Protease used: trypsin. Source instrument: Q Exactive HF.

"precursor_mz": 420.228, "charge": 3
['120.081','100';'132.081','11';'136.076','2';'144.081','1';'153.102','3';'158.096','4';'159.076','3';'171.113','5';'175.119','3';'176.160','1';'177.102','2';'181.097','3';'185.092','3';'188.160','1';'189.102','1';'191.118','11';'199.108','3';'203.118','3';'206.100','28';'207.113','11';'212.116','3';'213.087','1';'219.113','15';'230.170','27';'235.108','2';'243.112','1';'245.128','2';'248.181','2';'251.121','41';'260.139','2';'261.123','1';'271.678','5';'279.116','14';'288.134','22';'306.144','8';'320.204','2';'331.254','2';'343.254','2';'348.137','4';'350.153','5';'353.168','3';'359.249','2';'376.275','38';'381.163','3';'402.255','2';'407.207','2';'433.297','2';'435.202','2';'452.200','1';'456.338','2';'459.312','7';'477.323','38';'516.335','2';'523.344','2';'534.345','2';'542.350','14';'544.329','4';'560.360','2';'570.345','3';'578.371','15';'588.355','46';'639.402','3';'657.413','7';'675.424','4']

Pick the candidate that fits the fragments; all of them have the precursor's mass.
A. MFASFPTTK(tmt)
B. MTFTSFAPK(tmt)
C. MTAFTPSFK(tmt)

A fits best. Tally of matched b and y ions: 6 for A, 1 for B and 2 for C.

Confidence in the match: 99%
Explained peaks: 120.081 (immonium F), 251.121 (a2), 477.323 (y2), 376.275 (y1), 230.170 (cleaved tag), 288.134 (int. FAS-H2O), 219.113 (int. FA), 578.371 (y3), 279.116 (b2), 207.113 (int. SF-CO), 191.118 (int. FA-CO), 306.144 (int. FAS), 459.312 (y2-H2O), 657.413 (y4-H2O), 350.153 (b3), 171.113 (int. PT-CO), 675.424 (y4), 159.076 (int. AS), 181.097 (int. PT-H2O), 199.108 (int. PT), 235.108 (int. SF), 560.360 (y3-H2O), 245.128 (int. FP), 359.249 (y1-NH3)